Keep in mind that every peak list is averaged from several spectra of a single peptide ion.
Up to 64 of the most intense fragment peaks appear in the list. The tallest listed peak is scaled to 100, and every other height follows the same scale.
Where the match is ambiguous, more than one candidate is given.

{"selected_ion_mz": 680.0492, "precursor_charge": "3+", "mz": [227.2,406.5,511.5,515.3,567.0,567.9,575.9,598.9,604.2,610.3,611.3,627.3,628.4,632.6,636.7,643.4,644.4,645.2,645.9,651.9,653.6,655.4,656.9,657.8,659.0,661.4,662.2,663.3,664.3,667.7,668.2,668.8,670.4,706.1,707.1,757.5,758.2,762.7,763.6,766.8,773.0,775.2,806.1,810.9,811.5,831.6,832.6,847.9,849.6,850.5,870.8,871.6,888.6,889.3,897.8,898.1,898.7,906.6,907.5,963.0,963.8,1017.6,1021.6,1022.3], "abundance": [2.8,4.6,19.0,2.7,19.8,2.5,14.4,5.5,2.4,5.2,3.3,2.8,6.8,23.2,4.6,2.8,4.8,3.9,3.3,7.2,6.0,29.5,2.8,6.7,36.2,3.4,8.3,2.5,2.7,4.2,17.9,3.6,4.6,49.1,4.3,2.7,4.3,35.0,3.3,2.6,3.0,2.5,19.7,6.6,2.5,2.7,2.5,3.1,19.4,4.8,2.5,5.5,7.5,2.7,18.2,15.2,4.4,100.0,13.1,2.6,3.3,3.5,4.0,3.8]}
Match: LLNSSLFIEPLHGEIISR
Posterior probability: 99%
Molecular formula: C93H152N24O27; Theoretical neutral mass: 2037.1259 Da; Share of listed intensity explained: 56%; Backbone bonds with an ion: 10 of 17; Protein match: Probable hydrolase nit2 (nit2, O94660); Species: Schizosaccharomyces pombe; Residues the ladder does not order: P10-L11, H12-R18
Peaks accounted for: {"227.2": "b2", "511.5": "y9^2", "515.3": "b5", "567.0": "y10-H2O^2 or y15^3", "575.9": "y10^2", "628.4": "b6", "632.6": "y11^2", "706.1": "y12^2", "762.7": "y13^2", "806.1": "y14^2", "811.5": "y7", "849.6": "y15^2", "888.6": "b8", "897.8": "y16-H2O^2 or y16-NH3^2", "906.6": "y16^2", "963.0": "y17^2", "1017.6": "b9", "1021.6": "y9"}

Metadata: Species: Schizosaccharomyces pombe. Fragmentation type: CID. Fragment tolerance: 0.5 m/z.